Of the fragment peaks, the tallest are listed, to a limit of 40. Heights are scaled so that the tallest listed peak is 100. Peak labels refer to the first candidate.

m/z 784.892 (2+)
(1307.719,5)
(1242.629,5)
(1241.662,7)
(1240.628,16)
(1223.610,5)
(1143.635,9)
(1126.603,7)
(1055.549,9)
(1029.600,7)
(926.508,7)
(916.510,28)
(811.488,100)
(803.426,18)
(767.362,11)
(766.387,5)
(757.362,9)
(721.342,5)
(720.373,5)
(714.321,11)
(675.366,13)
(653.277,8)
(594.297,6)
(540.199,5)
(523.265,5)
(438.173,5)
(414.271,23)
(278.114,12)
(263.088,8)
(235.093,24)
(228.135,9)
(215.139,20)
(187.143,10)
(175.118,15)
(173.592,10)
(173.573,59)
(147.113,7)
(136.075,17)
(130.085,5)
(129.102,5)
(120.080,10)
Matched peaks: y1 +K at 147.11, y4 +PAV at 414.27, y7 +SSS at 675.37, y8 +Q at 803.43, y9 +L at 916.51, y10 +L at 1029.60, y11 +N at 1143.64, b2 +C[Methylthio]I at 263.09, b4 +YN at 540.20, b5 +L at 653.28, y1-18 at 129.10, y1-17 at 130.09, y11-17 at 1126.60, a2 at 235.09, imm Y at 136.08
ID: C[Methylthio]IYNLLQSSSPAVK
Assignment confidence: 99%
Chemical formula: C68H113N17O21S2; Calculated monoisotopic mass: 1567.7738 Da; Bond coverage: 8 of 13; Organism: Mus musculus; Residues whose order the peaks leave open: C1-I2, P11-V13

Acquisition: Sample organism: Mus musculus. The study compares the lacrimal gland proteome of a mouse model of Sjögren's disease and aqueous-deficient dry eye with wild-type control mice. Lacrimal glands from 38-week-old male NOD-derived NOR/LtJ mice and age- and sex-matched BALB/c controls were analysed by label-free quantitative proteomics. Experimental condition: material: lacrimal gland; strain: NOR/LtJ (NOD-derived); health: Sjögren's disease model (dry eye); time: 38 weeks of age; extract: urea lysate, S-Trap tryptic digest. Cleavage enzyme: trypsin. Acquisition: HCD on Orbitrap Fusion ETD.